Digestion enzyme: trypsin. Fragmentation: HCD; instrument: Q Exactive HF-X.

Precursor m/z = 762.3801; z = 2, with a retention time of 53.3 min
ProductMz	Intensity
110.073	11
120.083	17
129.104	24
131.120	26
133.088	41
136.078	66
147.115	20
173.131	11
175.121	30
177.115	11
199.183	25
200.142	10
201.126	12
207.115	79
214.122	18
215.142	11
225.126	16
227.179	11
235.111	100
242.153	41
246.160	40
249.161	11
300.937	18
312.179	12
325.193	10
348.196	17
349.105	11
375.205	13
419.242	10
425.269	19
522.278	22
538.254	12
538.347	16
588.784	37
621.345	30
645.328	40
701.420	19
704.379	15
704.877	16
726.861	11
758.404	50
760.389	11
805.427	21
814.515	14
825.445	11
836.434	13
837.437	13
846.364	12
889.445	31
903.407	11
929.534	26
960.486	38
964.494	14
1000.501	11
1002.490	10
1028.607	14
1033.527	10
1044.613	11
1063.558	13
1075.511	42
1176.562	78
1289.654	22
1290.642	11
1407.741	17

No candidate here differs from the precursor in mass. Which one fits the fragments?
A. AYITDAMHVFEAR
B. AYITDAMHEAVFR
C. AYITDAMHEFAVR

(A)

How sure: near certain
Labelled peaks:
110.073  immonium H
120.083  immonium F
136.078  immonium Y
175.121  y1+
207.115  a2+
215.142  internal IT
235.111  b2+
246.160  y2+
348.196  b3+
375.205  y3+
522.278  y4+
538.254  y9++
588.784  y10++
621.345  y5+
645.328  y11++
726.861  y12++
758.404  y6+
889.445  y7+
903.407  b8+
960.486  y8+
1002.490  b9+
1075.511  y9+
1176.562  y10+
1289.654  y11+